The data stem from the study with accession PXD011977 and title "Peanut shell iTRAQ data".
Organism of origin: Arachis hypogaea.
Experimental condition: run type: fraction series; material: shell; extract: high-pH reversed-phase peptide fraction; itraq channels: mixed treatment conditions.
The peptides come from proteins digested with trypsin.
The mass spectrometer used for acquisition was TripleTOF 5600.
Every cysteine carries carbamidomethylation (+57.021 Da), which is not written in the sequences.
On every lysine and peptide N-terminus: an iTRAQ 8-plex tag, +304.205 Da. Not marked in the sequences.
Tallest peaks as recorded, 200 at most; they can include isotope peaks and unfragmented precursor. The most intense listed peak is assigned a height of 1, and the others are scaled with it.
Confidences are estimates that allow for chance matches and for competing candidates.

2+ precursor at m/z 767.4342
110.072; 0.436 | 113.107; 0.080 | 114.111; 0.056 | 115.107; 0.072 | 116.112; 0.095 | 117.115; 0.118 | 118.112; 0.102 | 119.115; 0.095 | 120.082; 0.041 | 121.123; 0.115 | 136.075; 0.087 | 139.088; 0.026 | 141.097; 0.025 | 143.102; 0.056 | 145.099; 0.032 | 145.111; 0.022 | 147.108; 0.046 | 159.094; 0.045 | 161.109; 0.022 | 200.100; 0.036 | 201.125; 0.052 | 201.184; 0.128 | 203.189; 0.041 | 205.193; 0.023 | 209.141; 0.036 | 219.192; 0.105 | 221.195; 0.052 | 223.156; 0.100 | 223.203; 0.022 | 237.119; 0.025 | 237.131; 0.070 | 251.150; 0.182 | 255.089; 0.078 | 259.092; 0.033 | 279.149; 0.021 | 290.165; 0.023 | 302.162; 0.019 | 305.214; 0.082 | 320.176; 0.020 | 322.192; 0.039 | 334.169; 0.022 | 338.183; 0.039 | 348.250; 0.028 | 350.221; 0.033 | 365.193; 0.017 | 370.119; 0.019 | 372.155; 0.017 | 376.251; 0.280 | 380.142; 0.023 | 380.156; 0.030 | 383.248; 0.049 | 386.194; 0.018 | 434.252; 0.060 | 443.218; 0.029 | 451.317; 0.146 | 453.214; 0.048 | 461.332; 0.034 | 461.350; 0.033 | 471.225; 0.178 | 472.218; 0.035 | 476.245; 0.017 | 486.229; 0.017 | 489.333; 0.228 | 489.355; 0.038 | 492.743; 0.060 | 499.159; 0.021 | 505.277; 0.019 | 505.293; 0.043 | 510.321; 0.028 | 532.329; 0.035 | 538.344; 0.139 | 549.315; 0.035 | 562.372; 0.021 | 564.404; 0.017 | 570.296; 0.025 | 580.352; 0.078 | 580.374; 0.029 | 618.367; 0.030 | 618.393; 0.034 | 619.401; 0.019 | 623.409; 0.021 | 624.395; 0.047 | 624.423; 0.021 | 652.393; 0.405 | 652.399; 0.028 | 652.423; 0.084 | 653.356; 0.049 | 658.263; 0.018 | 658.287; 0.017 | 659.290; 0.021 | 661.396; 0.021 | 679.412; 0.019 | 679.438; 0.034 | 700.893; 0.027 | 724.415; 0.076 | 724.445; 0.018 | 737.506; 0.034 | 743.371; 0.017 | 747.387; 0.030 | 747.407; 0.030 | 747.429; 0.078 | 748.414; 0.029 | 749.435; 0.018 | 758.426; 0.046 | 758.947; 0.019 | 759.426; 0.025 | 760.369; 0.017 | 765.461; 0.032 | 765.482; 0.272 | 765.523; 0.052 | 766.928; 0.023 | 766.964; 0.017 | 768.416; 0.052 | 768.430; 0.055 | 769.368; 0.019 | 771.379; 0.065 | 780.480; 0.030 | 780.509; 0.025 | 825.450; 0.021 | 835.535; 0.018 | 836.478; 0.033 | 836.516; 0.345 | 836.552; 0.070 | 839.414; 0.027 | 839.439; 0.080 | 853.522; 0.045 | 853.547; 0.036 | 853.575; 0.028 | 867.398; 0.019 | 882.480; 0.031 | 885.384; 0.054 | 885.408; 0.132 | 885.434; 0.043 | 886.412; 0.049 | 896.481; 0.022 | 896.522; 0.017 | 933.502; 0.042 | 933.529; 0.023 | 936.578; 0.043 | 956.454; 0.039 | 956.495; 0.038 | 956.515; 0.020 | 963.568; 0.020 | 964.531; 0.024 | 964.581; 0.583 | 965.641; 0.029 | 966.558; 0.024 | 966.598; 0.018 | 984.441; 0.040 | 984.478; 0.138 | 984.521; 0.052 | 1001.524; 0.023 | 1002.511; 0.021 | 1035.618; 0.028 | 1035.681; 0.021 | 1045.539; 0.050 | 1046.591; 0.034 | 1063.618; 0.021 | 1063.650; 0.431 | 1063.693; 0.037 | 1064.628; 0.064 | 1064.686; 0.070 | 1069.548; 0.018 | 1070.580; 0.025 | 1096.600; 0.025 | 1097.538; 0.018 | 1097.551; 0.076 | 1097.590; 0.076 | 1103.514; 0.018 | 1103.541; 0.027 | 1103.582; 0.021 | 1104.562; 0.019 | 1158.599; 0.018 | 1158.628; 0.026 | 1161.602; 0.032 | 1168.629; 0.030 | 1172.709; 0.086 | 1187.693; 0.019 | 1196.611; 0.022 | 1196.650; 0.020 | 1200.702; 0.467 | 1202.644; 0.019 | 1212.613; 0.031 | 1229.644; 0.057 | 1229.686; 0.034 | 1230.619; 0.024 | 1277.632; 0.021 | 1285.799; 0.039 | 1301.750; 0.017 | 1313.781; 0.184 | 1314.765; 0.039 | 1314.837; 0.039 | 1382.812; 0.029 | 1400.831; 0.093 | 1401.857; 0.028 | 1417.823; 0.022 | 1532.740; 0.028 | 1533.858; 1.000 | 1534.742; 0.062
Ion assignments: imm. H = 110.072, reporter ion = 113.107, reporter ion = 114.111, reporter ion = 115.107, reporter ion = 116.112, reporter ion = 117.115, reporter ion = 118.112, reporter ion = 119.115, reporter ion = 121.123, imm. Y = 136.075, int. LS = 201.125, int. HL-CO = 223.156, int. HL = 251.150, tag ion = 305.214, int. HLS = 338.183, a(1) = 348.250, int. VHL = 350.221, int. QVH = 365.193, b(1) = 376.251, y(4)-H2O = 453.214, a(2) = 461.332, y(4) = 471.225, b(2) = 489.333, y(5) = 570.296, a(3) = 624.395, b(3) = 652.393, p-H2O++ = 758.426, b(4) = 765.482, b(5) = 836.516, y(8) = 882.480, a(6) = 936.578, b(6) = 964.581, y(9) = 1045.539, b(7) = 1063.650, y(10) = 1158.628, a(8) = 1172.709, b(8) = 1200.702, a(9) = 1285.799, b(9) = 1313.781, b(10)-H2O = 1382.812, b(10) = 1400.831, p = 1533.858
Candidate: ALYLAQVHLSD
Match confidence: firm
Not ruled out: n/a
Modified residues: only the fixed ones | Theoretical neutral mass: 1532.8505 Da | Bonds covered: 10 of 10 | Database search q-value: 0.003 | Order taken from the database: none